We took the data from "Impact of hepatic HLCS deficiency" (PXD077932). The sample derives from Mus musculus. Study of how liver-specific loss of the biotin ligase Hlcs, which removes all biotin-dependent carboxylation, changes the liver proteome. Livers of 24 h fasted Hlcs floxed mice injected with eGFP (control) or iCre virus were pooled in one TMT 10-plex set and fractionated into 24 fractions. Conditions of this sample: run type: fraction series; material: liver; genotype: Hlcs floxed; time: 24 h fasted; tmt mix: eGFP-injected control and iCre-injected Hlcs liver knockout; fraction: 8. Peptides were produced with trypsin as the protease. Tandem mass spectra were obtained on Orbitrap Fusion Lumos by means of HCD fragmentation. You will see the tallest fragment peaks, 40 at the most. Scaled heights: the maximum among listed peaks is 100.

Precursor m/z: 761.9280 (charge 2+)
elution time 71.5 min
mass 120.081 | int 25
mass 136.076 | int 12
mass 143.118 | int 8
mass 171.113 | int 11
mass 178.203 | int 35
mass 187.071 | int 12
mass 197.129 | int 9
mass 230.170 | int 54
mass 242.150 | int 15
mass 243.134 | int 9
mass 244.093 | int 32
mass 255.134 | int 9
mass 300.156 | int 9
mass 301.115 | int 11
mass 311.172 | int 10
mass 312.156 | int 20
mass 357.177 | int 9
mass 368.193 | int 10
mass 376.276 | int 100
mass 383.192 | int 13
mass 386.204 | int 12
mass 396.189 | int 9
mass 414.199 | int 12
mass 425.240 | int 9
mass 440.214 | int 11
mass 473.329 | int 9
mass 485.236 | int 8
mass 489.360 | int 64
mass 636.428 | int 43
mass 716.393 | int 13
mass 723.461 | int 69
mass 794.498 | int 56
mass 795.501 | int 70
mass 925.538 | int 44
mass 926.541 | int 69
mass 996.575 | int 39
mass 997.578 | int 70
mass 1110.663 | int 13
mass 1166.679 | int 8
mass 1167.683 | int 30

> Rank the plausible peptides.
{"GGELGLAMASFLK(tmt)": "near certain, 99%"}

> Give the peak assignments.
y1 at 376.276, y4 at 723.461, y2 at 489.360, y5 at 794.498, intact tag at 230.170, y6 at 925.538, y3 at 636.428, y7 at 996.575, b3 at 244.093, immonium F at 120.081, int(GLA) at 242.150, int(GE) at 187.071, b5 at 414.199, a5 at 386.204, int(LG) at 171.113, b5-H2O at 396.189, b4 at 357.177, int(GEL) at 300.156, int(EL) at 243.134, int(LG-CO) at 143.118, y9 at 1166.679

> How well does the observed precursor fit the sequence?
The m/z calculates to 761.9287, so the error is -0.9 ppm.

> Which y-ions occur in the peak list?
y1, y2, y3, y4, y5, y6, y7 and y9.

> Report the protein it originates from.
Acyl-coenzyme A thioesterase 1 (Acot1, O55137), residues 234 to 246; number of other genes with the same peptide: 1.